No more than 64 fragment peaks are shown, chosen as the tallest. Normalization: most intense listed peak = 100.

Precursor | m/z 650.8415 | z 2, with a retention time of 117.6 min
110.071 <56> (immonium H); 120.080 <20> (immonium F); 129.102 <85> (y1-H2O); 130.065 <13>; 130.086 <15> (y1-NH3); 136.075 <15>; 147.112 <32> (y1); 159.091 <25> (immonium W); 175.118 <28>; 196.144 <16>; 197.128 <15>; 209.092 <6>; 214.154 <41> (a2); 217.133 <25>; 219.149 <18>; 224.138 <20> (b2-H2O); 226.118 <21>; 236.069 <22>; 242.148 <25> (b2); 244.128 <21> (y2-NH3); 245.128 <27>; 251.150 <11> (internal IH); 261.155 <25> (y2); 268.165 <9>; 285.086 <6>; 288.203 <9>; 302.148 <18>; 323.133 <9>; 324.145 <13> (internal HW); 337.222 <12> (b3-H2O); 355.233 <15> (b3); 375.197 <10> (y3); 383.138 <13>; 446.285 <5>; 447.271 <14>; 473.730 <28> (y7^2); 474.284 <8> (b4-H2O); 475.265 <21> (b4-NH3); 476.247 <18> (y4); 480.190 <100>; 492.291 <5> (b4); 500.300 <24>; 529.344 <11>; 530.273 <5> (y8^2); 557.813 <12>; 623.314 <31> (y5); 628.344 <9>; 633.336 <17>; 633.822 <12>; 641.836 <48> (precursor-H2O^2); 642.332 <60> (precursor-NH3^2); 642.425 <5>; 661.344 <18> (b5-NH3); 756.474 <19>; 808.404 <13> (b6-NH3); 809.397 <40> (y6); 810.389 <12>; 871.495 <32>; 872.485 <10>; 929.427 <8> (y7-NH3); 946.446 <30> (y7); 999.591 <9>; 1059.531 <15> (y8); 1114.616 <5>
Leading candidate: QLIHWFTNNK [99%]
Error: -3.0 ppm | Bond coverage: 8 of 9 | From protein: DNA-dependent protein kinase catalytic subunit (PRKDC, P78527) | Position in protein: 990-999 | Neutral mass: 1299.668 Da

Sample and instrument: Origin (species): Homo sapiens. Which fragmentation method? HCD.